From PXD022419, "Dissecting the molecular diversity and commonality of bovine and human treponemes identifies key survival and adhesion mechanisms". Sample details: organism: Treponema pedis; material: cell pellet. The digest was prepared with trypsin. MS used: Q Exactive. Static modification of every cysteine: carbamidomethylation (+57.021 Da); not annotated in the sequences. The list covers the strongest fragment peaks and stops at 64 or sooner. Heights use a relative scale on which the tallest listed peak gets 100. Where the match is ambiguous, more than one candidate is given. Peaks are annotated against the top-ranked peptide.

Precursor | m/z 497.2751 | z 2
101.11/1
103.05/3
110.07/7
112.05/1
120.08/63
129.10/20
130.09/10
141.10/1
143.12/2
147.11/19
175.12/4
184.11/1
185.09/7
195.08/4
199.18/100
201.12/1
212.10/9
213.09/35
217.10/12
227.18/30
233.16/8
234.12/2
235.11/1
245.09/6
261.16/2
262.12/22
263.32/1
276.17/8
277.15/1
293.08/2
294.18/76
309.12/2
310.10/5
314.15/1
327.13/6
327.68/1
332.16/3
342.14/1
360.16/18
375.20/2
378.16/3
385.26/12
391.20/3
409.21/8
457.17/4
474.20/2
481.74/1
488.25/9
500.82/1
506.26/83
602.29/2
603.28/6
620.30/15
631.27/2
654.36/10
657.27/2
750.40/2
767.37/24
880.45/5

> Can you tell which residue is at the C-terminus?
Lysine, symbol K.

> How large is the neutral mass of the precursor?
Taking the proton mass 1.00728 off the m/z and then multiplying by 2 gives 992.536 Da.

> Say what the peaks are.
147.11: y1 +K | 294.18: y2 +F | 409.21: y3 +D | 506.26: y4 +P | 620.30: y5 +N | 767.37: y6 +F | 880.45: y7 +L | 227.18: b2 +LL | 129.10: y1-H2O | 130.09: y1-NH3 | 276.17: y2-H2O | 277.15: y2-NH3 | 391.20: y3-H2O | 488.25: y4-H2O | 602.29: y5-H2O | 603.28: y5-NH3 | 199.18: a2 | 184.11: internal NP-CO | 185.09: internal PD-CO | 212.10: internal NP | 213.09: internal PD | 233.16: internal LF-CO | 234.12: internal FN-CO | 261.16: internal LF | 262.12: internal FN | 327.13: internal NPD | 360.16: internal PDF | 375.20: internal LFN | 474.20: internal FNPD | 101.11: imm K | 120.08: imm F

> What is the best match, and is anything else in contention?
LLFNPDFK
Est. probability: 99%
Other candidates: none in contention

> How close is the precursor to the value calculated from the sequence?
We calculate m/z 497.2738, so the error is +2.5 ppm.

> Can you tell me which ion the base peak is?
That peak, m/z 199.18, is a2: the first 2 residues (LL), charge 1+, minus CO.

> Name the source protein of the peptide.
Cholinephosphate cytidylyltransferase/choline kinase (TPE_0059, S5ZJ69, Treponema pedis), residues 154 to 161.

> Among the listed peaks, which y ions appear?
y1, y2, y3, y4, y5, y6 and y7.